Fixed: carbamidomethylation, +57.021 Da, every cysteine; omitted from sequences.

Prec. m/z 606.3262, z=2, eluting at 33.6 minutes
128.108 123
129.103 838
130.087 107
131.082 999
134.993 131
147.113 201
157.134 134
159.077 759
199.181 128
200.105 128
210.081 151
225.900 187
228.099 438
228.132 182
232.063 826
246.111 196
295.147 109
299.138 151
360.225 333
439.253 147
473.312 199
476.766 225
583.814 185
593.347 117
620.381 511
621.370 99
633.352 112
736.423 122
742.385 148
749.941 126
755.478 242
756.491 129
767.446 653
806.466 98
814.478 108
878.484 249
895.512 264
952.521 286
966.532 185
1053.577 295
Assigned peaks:
- 129.103: y1-18
- 130.087: y1-17
- 131.082: a2
- 147.113: y1
- 159.077: b2
- 200.105: int AQ
- 228.099: b3-18
- 246.111: b3
- 295.147: int FF
- 299.138: b4-18
- 360.225: y3
- 473.312: y4
- 620.381: y5
- 767.446: y6
- 878.484: y7-17
- 895.512: y7
- 966.532: y8
- 1053.577: y9
Sequences that fit:
  SASAQFFINVK (very high)
PTMs: none | Monoisotopic mass: 1210.6346 Da | Error: +2.7 ppm | Matched intensity: 62% | Peptide ends: one end was not made by the enzyme | Residues the ladder does not order: S1-A2, N9-V10

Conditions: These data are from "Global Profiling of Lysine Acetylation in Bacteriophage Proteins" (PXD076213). Digestion of the proteins employed trypsin. Spectra were recorded on Q Exactive HF using HCD fragmentation.